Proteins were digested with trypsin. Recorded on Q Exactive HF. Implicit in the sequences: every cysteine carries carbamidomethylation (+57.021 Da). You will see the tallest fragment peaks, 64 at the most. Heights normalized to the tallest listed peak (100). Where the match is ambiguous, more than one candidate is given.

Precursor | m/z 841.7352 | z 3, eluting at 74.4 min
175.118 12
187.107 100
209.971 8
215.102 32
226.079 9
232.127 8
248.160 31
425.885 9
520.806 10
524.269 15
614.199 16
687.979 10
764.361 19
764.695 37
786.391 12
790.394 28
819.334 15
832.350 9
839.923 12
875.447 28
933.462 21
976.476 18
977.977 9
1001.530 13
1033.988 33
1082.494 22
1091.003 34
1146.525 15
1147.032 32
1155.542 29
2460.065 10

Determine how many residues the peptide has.
A total of 22 residues.

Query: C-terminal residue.
Residue: lysine (K).

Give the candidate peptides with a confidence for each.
{"DVQNDSDAVFSSKESKYVFETK": "firm, 99%"}

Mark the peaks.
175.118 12 n/a
187.107 100 a2
209.971 8 n/a
215.102 32 b2
226.079 9 n/a
232.127 8 n/a
248.160 31 y2
425.885 9 n/a
520.806 10 n/a
524.269 15 y4
614.199 16 n/a
687.979 10 n/a
764.361 19 n/a
764.695 37 n/a
786.391 12 y6
790.394 28 y13++
819.334 15 n/a
832.350 9 n/a
839.923 12 y14++
875.447 28 y15++
933.462 21 n/a
976.476 18 y17++
977.977 9 n/a
1001.530 13 y8
1033.988 33 y18++
1082.494 22 y19-NH3++
1091.003 34 y19++
1146.525 15 y20-NH3++
1147.032 32 y20-NH3++ 13C
1155.542 29 n/a
2460.065 10 n/a